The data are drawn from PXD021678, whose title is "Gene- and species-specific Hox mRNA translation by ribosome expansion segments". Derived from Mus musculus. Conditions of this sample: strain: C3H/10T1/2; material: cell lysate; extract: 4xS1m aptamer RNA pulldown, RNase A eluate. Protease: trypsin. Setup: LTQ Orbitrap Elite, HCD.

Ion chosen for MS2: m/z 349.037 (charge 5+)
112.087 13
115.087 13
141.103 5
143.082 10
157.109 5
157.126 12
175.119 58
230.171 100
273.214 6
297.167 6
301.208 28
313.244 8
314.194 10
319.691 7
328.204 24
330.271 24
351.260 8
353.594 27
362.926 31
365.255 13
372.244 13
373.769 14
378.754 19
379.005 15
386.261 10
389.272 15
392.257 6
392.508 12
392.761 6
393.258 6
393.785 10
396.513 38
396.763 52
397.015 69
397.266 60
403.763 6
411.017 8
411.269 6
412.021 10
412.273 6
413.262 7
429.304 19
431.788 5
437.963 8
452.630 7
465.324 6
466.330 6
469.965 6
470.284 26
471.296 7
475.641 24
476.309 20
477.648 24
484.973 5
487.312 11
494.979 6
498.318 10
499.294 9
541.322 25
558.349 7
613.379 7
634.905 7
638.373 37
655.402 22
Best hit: (+229.16)-AAK(+229.16)K(+229.16)PAGVRR
Estimated confidence: 0.99
Modifications: a TMT 6/10/11-plex tag on the N-terminus, a TMT 6/10/11-plex tag on K3 and a TMT 6/10/11-plex tag on K4
Elemental formula: C69[13C]12H144N21[15N]3O17
Calculated monoisotopic mass: 1740.1455 Da
Bond coverage: 8 of 9
Neutral mass: 1740.149 Da
What each peak is: imm. R-NH3 112.09, y(1)-H2O 157.11, y(1) 175.12, tag ion 230.17, a(1) 273.21, b(1) 301.21, y(2)-NH3 314.19, y(6)-NH3 2+ 319.69, y(6) 2+ 328.20, b(4) 3+ 362.93, b(3) 2+ 365.26, b(2) 372.24, y(3)-NH3 413.26, b(7) 3+ 437.96, y(4)-NH3 470.28, y(4) 487.31, y(7)-NH3 2+ 498.32, y(5)-NH3 541.32, y(5) 558.35, y(6)-NH3 638.37, y(6) 655.40